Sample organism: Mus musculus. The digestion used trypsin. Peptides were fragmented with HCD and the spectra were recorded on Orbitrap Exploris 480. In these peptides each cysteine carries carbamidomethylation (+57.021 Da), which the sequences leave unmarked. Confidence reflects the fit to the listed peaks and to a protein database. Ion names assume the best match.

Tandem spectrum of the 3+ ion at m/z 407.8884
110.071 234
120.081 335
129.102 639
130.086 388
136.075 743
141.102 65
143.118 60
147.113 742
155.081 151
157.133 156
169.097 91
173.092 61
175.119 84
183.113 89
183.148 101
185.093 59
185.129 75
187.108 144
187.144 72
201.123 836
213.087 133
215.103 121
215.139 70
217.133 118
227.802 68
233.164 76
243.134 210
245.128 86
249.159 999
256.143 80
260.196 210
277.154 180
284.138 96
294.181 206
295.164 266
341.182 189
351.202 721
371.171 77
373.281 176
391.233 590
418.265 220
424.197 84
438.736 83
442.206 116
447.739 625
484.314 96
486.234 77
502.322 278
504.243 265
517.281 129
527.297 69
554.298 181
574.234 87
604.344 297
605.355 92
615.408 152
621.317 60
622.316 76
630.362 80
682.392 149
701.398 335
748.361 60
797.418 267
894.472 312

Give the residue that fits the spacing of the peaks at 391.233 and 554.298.
The match is tyrosine (Y): gap 163.065, residue mass 163.063.

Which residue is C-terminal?
Lysine, written K.

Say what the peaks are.
m/z 120.081: imm(F)
m/z 129.102: y(1)-H2O
m/z 130.086: y(1)-NH3
m/z 136.075: imm(Y)
m/z 147.113: y(1)
m/z 187.108: a(2)
m/z 215.103: b(2)
m/z 277.154: y(2)-NH3
m/z 294.181: y(2)
m/z 341.182: int PDK
m/z 391.233: y(3)
m/z 438.736: y(7)-H2O++
m/z 447.739: y(7)++
m/z 504.243: int PDKY
m/z 554.298: y(4)
m/z 682.392: y(5)
m/z 748.361: int PDKYPF
m/z 797.418: y(6)
m/z 894.472: y(7)

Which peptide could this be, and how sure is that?
1. VDLPDKYPFK	confident

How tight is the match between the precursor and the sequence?
theoretical_mz=407.8887; error=-0.6 ppm.

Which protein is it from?
Ubiquitin-conjugating enzyme E2 H (Ube2h, P62257), residues 55 to 64.

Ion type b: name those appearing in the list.
b2.